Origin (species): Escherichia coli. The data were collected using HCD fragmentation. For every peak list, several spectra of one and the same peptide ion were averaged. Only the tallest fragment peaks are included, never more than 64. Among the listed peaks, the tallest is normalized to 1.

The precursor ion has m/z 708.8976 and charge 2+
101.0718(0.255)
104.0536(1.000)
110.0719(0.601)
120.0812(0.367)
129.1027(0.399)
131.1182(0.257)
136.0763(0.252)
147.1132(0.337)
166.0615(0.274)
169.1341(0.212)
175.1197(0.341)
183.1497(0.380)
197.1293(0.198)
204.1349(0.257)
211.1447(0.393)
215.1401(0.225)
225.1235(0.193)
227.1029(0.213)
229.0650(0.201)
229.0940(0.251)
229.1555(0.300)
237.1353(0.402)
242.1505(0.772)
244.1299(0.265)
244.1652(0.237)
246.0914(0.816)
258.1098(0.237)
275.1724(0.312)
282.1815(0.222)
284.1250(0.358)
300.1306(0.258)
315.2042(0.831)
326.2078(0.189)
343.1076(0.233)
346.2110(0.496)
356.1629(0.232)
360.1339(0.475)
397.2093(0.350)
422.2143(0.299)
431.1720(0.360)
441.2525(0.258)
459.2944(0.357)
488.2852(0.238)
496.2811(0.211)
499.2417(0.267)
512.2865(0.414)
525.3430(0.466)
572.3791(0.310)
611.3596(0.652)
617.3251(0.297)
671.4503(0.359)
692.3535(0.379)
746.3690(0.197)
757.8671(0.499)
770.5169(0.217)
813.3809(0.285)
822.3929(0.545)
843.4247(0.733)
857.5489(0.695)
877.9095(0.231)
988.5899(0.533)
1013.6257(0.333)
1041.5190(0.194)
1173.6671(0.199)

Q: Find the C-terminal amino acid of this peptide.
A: Lysine (K).

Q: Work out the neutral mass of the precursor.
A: Taking the proton mass 1.00728 off the m/z and then multiplying by 2 gives 1415.781 Da.

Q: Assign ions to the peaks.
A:
  104.0536 imm(M)
  129.1027 y1-H2O
  147.1132 y1
  204.1349 y2
  275.1724 y3
  346.2110 y4
  459.2944 y5
  572.3791 y6
  671.4503 y7
  770.5169 y8
  857.5489 y9

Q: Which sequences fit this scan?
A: LNNAM(+15.99)SVVILAAGK (confident, 99%)

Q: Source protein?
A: Bifunctional protein GlmU (glmU, P0ACC7), residues 2 to 15.

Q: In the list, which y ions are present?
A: y1, y2, y3, y4, y5, y6, y7, y8 and y9.

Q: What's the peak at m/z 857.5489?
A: Peak at m/z 857.5489, assigned y9: the last 9 residues (SVVILAAGK), charge 1+.

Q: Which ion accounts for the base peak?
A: The peak at m/z 104.0536 belongs to imm(M), i.e. the immonium ion of methionine.